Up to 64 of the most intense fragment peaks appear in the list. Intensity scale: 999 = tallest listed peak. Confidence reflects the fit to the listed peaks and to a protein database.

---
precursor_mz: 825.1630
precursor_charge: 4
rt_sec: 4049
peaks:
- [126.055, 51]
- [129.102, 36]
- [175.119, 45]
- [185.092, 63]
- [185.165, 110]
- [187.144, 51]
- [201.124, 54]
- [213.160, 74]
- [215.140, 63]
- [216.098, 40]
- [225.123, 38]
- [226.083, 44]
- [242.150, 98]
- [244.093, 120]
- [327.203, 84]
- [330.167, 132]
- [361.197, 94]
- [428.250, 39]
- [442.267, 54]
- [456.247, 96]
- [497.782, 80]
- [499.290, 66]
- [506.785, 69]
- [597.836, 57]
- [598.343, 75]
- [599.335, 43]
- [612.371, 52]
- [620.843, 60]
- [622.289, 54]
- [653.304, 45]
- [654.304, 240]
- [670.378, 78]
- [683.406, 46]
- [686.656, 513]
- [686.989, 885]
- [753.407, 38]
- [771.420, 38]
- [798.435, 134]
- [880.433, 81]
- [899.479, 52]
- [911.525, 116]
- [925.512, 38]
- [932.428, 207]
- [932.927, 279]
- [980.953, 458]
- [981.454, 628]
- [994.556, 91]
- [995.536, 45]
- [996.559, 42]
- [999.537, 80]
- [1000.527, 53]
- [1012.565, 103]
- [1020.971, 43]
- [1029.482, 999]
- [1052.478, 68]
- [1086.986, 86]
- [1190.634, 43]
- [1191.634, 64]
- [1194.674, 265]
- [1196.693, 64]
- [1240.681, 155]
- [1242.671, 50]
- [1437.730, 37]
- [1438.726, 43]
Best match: IQKELADITLDPPPNC[+57.0215]SAGPKGDNIYEWR (confidence 0.99)
Elemental formula: C145H225N39O47S; Calculated mass: 3296.6136 Da; Precursor error: +2.8 ppm; Protein match: Ubiquitin-conjugating enzyme E2 E1 (UBE2E1, P51965); Location: 52-80; Neutral mass: 3296.623 Da; Stretches of unproven order: I1-Q2, K3-E4, P14-K21, G22-D23, N24-I25, Y26-E27
Peak labels: 175.119 -> y1 | 187.144 -> internal-IT-CO | 215.140 -> internal-IT | 216.098 -> internal-SAG | 225.123 -> b2-NH3 | 242.150 -> b2 | 330.167 -> internal-DIT | 361.197 -> y2 | 442.267 -> internal-KELA | 497.782 -> b9-H2O^2+ | 499.290 -> b4 | 506.785 -> b9^2+ | 612.371 -> b5 | 620.843 -> b11^2+ | 653.304 -> y4 | 654.304 -> y17^3+ | 683.406 -> b6 | 686.656 -> y18^3+ | 686.989 -> y18^3+ 13C | 798.435 -> b7 | 880.433 -> y6 | 911.525 -> b8 | 932.428 -> y16^2+ | 932.927 -> y16^2+ 13C | 980.953 -> y17^2+ | 981.454 -> y17^2+ 13C | 994.556 -> b9-H2O | 995.536 -> b9-NH3 | 1012.565 -> b9 | 1020.971 -> y18-NH3^2+ | 1029.482 -> y18^2+ | 1052.478 -> y8 | 1086.986 -> y19^2+ | 1240.681 -> b11

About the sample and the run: This one is from Homo sapiens. Recorded for this sample: extract: whole proteome; method: triplex SILAC (light/medium/heavy), basic reversed-phase fractionation, Q Exactive; silac mix: light DMSO, medium lenalidomide 1 uM, heavy lenalidomide 10 uM; fraction: 08. Proteins were cut into peptides with trypsin. Fragmented using HCD.